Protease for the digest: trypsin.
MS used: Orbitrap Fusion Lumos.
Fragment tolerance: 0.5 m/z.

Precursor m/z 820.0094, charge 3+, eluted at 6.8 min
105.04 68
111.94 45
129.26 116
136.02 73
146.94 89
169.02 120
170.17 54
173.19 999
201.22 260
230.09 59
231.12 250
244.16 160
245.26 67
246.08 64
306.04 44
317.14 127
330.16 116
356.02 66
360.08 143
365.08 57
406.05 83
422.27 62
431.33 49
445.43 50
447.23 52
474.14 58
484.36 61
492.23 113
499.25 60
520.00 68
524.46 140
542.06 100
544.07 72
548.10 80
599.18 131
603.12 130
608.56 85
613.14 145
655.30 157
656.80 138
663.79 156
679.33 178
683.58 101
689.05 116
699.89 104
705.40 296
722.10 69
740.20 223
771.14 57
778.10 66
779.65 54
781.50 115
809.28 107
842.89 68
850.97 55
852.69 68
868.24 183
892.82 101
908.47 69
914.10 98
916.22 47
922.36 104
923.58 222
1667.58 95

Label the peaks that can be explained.
- y1 +K, 146.94
- y3 +GR, 360.08
- y4 +S, 447.23
- y7 +GNS, 705.40
- y8 +Y, 868.24
- y9(2+) +V, 484.36
- y11(2+) +DD, 599.18
- y12(2+) +E, 663.79
- y15(2+) +DEN, 842.89
- y16(2+) +V, 892.82
- b2 +SI, 201.22
- b4 +DD, 431.33
- b12(2+), 689.05
- y15-17, 1667.58
- a2, 173.19
- y10(2+) or b5-18, 542.06
- Imm-Y, 136.02

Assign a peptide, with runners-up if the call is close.
1) SIDDEDVDENEDDVYGNSSGRK (almost certain)